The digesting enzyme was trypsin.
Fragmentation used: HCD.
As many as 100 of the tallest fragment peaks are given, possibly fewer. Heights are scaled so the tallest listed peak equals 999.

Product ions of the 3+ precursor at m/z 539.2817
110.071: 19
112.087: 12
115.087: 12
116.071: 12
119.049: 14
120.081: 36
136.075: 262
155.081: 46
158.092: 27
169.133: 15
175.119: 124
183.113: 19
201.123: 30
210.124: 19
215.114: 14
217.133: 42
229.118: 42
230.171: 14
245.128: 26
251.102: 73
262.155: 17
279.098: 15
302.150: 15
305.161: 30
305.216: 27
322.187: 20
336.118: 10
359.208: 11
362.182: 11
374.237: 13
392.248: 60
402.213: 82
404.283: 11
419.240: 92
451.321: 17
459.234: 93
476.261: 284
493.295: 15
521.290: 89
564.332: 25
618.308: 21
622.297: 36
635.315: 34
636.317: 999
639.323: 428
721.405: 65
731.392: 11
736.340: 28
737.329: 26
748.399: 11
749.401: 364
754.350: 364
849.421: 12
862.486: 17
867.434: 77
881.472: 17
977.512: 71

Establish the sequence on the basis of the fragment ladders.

Precursor m/z 539.2817, charge 3+, neutral mass 1614.823 Da.

y ions, from the C-terminus, starting at water plus a proton (19.018):
y1 175.119: +156.101 = R
y2 322.187: +147.068 = F
y3 419.240: +97.053 = P
y4 476.261: +57.021 = G
y5 639.323: +163.062 = Y
y6 754.350: +115.027 = D
y7 867.434: +113.084 = L/I
Delta mass, final y ion to intact peptide (MH+): 748.40 = a gap, left open

b series, N-terminal end first, starting from the mass of a proton (1.007):
b1 392.248: +391.241 = S with the terminal +304.21
b2 521.290: +129.042 = E
b3 636.317: +115.027 = D
b4 749.401: +113.084 = L/I
b5 862.486: +113.085 = L/I
b6 977.512: +115.026 = D

The peptide in the match is [TMTpro]-SEDLLDYGPFR, at 1614.821 Da by calculation. The steps do not tell L from I, so the letters chosen there are not shown by the ladders.

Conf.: 0.99
Fragment ions: 112.087 -> imm. R-NH3; 120.081 -> imm. F; 136.075 -> imm. Y; 155.081 -> internal GP; 158.092 -> y1-NH3; 175.119 -> y1; 201.123 -> internal DL-CO; 210.124 -> y3^2+; 217.133 -> internal PF-CO; 229.118 -> internal DL; 245.128 -> internal PF; 251.102 -> internal DY-CO; 279.098 -> internal DY; 302.150 -> internal GPF; 305.161 -> y2-NH3; 305.216 -> intact tag; 322.187 -> y2; 336.118 -> internal DYG; 392.248 -> b1; 402.213 -> y3-NH3; 419.240 -> y3; 459.234 -> y4-NH3; 476.261 -> y4; 493.295 -> a2; 521.290 -> b2; 618.308 -> b3-H2O; 622.297 -> y5-NH3; 636.317 -> b3; 639.323 -> y5; 721.405 -> a4; 731.392 -> b4-H2O; 736.340 -> y6-H2O; 737.329 -> y6-NH3; 749.401 -> b4; 754.350 -> y6; 849.421 -> y7-H2O; 862.486 -> b5; 867.434 -> y7; 977.512 -> b6